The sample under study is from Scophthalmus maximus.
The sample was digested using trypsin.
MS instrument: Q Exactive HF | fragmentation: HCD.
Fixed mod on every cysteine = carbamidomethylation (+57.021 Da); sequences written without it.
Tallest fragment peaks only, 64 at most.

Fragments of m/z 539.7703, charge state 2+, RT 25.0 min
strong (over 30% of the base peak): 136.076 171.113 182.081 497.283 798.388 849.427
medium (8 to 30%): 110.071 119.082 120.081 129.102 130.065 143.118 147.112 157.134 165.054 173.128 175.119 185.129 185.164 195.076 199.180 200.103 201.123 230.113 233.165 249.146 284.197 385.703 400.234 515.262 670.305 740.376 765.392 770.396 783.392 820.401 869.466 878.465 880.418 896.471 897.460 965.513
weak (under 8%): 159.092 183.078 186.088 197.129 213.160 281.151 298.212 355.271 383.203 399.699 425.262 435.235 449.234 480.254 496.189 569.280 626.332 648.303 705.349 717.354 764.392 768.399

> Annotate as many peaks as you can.
- y1 +Y, 182.081
- y2 +V, 281.151
- y6, 849.427
- b2 +TQ, 230.113
- b4 +ER, 515.262
- b6 +PW, 798.388
- b6 2+, 399.699
- b7 +V, 897.460
- b7 2+, 449.234
- a6, 770.396
- a7, 869.466
- internal-ERP, 383.203
- internal-ERPW, 569.280
- imm. Y, 136.076
- imm. W, 159.092

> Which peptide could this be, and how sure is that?
TQERPWVY (0.90)